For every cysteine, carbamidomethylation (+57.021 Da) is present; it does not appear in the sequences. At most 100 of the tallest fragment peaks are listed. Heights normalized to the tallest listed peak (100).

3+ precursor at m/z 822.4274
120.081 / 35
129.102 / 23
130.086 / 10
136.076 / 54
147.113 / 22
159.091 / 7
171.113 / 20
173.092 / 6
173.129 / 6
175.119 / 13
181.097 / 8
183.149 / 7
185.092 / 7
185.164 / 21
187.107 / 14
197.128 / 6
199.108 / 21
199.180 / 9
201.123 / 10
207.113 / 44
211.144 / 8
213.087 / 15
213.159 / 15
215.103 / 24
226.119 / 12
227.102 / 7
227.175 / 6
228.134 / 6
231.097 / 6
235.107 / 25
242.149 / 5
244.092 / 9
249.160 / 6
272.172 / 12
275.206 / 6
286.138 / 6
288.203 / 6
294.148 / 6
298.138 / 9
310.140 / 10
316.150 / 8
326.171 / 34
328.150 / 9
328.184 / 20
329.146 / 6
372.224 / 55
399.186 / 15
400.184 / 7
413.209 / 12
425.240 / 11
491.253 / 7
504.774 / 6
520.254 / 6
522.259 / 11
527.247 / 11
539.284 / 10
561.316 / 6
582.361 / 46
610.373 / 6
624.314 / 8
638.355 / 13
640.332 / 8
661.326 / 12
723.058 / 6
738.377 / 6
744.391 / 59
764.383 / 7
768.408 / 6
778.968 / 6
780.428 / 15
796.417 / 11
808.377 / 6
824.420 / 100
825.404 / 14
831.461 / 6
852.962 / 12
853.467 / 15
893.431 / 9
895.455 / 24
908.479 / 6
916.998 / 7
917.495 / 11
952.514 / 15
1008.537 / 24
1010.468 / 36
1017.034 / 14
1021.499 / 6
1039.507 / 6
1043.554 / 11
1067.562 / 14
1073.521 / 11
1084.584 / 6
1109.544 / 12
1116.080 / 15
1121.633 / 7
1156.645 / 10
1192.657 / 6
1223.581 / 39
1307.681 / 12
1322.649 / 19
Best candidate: YAPTEAQLNAVDALIDSM[+15.9949]SLAKK
Estimated probability: 0.99
Close rivals: none
PTMs: oxidation on M18
Theoretical neutral mass: 2464.2519 Da
Precursor mass error: +3.4 ppm
Share of listed intensity explained: 38%
Bond coverage: 15 of 22
Organism: Homo sapiens
Order taken from the database: Y1-A2, N9-V11, S17-A21
Assignments:
y1+: 147.113
y2+: 275.206
y7+: 780.428
y8+: 895.455
y9+: 1008.537
y9++: 504.774
y10+: 1121.633
y10++: 561.316
y11+: 1192.657
y12+: 1307.681
y15++: 796.417
y16++: 852.962
y17++: 916.998
y18++: 952.514
y19++: 1017.034
y20++: 1067.562
y21++: 1116.080
y21+++: 744.391
b2+: 235.107
y1-H2O+: 129.102
y1-NH3+: 130.086
y8-CH4SO+: 831.461
y17-NH3++: 908.479
a2+: 207.113
int(AVD): 286.138
int(IDS-H2O): 298.138
int(PTE-H2O): 310.140
int(IDS): 316.150
int(PTE): 328.150
int(EAQ): 329.146
int(APTE): 399.186
int(NAVD): 400.184
int(PTEAQ): 527.247
int(PTEAQL): 640.332
immonium Y: 136.076
y16++ iso1: 853.467
y17++ iso1: 917.495

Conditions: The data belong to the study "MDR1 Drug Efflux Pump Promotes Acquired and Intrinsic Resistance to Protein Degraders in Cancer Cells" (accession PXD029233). The sample derives from Homo sapiens. Recorded for this sample: strain: SUM159; material: cancer cells; resistance: MZ1-resistant; extract: total proteome. Digestion was done with trypsin. These are HCD spectra.